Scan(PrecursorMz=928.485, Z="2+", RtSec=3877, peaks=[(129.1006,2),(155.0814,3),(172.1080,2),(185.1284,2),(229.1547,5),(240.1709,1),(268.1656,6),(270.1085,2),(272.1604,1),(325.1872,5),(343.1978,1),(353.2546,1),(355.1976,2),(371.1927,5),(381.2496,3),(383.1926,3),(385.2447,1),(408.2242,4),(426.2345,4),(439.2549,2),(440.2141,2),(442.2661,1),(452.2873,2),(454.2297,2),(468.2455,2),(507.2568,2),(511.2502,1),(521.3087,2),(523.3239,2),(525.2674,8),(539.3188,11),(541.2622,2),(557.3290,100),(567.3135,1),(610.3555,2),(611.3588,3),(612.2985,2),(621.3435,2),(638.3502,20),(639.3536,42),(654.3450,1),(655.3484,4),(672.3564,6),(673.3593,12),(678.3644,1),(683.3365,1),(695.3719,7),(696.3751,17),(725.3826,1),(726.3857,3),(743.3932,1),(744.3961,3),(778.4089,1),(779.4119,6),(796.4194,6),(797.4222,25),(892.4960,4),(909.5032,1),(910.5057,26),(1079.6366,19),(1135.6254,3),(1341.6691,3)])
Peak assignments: 229.1547 -> y2, 343.1978 -> y3, 725.3826 -> y12++, 683.3365 -> b5, 325.1872 -> y3-H2O, 440.2141 -> y4-NH3, 655.3484 -> a5
Shortlist:
1. DKYLYVDKNFINNPL	90%
Modifications: none
Bond coverage: 4 of 14
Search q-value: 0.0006
Protein match: Myosin-9 (MYH9, P35579)
Position in protein: 7-21
Taxon: Homo sapiens
Residues whose order the peaks leave open: D1-Y3, L4-Y5, V6-N12, P14-L15

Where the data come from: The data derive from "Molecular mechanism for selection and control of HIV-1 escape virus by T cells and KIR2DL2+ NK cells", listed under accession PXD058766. The study covers Homo sapiens and Human immunodeficiency virus 1. Experimental condition: strain: CD4.221-C*12:02; material: B lymphoblastoid cells; treatment: HIV-1 NL4-3 PolV472A infection; genotype: virus Pol V472A mutant; time: 3 days post infection; extract: HLA class I peptides (W6/32 immunoprecipitation); fraction: even fraction pool. Enzyme: none (no digestion step). The experiment used Q Exactive HF as its mass spectrometer.